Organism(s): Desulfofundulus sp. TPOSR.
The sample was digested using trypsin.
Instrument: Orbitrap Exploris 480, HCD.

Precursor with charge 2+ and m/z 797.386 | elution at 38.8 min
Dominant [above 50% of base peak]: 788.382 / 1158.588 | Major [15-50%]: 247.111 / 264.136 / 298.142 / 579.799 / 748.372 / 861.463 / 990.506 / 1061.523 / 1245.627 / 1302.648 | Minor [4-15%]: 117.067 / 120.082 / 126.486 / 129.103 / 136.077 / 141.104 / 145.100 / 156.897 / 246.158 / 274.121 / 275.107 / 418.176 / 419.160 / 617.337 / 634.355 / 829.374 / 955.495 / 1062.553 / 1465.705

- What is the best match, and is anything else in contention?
  QYGSPAEIMEEIAR (high)

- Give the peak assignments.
    246.16 y2
  617.34 y5
  748.37 y6
  861.46 y7
  990.51 y8
  1061.52 y9
  1158.59 y10
  579.80 y10++
  1245.63 y11
  1302.65 y12
  1465.71 y13
  274.12 b2-H2O
  275.11 b2-NH3
  418.18 b4-H2O
  419.16 b4-NH3
  829.37 b8-NH3
  264.14 a2
  788.38 precursor-H2O++
  298.14 internal PAE
  136.08 Y immonium

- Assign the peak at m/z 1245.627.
  The signal at m/z 1245.627 is annotated y11: the last 11 residues (SPAEIMEEIAR), charge 1+.

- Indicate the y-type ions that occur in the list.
  y2, y5, y6, y7, y8, y9, y10, y11, y12 and y13.